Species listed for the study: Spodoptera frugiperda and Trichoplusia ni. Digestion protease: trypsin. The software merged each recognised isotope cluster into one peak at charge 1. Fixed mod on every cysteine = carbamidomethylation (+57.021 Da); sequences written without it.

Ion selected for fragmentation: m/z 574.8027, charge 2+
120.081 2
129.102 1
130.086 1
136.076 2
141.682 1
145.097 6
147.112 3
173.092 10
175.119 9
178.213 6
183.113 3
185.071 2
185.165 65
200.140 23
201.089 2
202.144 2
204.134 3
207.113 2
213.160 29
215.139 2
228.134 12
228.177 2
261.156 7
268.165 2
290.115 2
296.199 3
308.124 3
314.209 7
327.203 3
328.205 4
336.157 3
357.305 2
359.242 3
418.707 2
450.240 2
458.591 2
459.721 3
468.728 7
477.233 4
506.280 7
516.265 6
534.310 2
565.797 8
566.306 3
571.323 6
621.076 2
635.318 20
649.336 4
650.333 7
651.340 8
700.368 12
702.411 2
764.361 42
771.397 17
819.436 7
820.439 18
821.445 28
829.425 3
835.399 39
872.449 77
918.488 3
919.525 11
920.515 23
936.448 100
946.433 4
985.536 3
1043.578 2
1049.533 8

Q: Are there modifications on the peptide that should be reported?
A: Yes. Modification list: oxidation on M7.

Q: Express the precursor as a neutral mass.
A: Subtract 1.00728 from the m/z and multiply the result by 2: 1147.591 Da.

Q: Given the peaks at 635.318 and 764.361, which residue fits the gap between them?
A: The two peaks differ by 129.043; this matches glutamate (E), residue mass 129.043.

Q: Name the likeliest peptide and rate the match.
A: VLTAEEM(+15.99)ALR (very high)

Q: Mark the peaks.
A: int(TA-CO) 145.097, int(TA) 173.092, y1 175.119, a2 185.165, int(AE) 201.089, b2 213.160, int(LT) 215.139, b3-H2O 296.199, b3 314.209, y3 359.242, y8-H2O++ 459.721, y8++ 468.728, y4 506.280, y9-H2O++ 516.265, precursor-H2O++ 565.797, y5-CH4SO 571.323, y5 635.318, y6-CH4SO 700.368, y6 764.361, y7-CH4SO 771.397, y7 835.399, y8-CH4SO 872.449, y8 936.448, y9-CH4SO 985.536, y9 1049.533